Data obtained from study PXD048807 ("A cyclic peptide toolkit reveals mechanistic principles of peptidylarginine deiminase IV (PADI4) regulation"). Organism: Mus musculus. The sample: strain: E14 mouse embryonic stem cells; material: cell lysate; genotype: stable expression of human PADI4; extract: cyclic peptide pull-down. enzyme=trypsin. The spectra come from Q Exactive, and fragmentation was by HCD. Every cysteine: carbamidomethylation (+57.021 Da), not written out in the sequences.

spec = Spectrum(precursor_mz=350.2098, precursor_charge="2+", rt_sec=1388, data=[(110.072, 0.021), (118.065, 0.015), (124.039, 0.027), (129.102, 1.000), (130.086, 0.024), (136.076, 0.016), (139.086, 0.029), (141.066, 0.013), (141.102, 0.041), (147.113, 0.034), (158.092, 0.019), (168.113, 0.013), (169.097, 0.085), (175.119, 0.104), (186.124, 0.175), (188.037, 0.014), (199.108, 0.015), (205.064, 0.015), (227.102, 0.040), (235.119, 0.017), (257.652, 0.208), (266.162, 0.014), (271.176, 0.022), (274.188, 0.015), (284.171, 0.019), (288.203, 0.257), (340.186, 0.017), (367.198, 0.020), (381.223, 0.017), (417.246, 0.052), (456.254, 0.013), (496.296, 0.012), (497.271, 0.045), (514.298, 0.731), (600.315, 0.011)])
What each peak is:
129.102: y1-H2O
130.086: y1-NH3
147.113: y1
168.113: b2-H2O
169.097: b2-NH3
186.124: b2
257.652: y5 2+
456.254: b5
497.271: y5-NH3
514.298: y5
Sequence: KGAQAPK, probability 0.35; else GKAQAPK, probability 0.25
These differ by one swap of neighbours.